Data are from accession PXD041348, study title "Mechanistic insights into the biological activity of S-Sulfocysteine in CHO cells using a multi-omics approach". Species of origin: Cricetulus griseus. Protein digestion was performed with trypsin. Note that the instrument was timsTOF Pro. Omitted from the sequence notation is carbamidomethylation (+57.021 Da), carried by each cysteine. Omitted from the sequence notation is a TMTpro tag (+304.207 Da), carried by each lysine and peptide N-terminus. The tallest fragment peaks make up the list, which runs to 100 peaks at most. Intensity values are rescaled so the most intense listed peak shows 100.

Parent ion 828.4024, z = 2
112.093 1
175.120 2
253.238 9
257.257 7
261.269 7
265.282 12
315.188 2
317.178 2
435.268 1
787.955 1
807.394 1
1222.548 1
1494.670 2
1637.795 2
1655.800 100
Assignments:
precursor	1655.800
y1	175.120
y10	1222.548
ID: EGPEYWEGQTR 60%; alternatively something else 40%